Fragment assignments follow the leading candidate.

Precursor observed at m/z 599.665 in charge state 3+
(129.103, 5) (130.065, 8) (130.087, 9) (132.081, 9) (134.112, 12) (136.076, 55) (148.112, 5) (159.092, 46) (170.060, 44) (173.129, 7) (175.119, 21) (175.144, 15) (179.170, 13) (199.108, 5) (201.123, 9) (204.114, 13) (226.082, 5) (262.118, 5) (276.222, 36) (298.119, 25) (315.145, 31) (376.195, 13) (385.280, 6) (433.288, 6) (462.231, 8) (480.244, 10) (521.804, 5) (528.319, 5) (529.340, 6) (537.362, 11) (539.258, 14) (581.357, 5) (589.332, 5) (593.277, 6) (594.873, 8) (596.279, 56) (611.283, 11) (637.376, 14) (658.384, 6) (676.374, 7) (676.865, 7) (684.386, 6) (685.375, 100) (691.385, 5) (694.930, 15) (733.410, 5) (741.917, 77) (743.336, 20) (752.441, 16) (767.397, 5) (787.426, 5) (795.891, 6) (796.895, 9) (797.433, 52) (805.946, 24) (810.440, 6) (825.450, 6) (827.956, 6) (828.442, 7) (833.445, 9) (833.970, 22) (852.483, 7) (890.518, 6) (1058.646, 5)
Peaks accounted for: 175.119 (y1), 529.340 (y5), 658.384 (y6), 787.426 (y7), 521.804 (y9 2+), 685.375 (y12 2+), 741.917 (y13 2+), 805.946 (y14 2+), 315.145 (b2), 676.374 (y12-H2O 2+), 676.865 (y12-NH3 2+), 733.410 (y13-NH3 2+), 797.433 (y14-NH3 2+), 298.119 (b2-NH3), 199.108 (int(PT)), 159.092 (imm. W)
Peptide candidates:
1. WQLPTERVEEAIVAR [99%]
Mods: none
Intensity explained: 42%
Taxon: Homo sapiens
Order taken from the database: P4-E6, R7-V8, A11-A14

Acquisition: The sample under study is from Homo sapiens. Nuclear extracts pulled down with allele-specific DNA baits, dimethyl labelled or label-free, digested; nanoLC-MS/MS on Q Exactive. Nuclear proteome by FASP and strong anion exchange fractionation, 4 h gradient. Acquired with HCD fragmentation.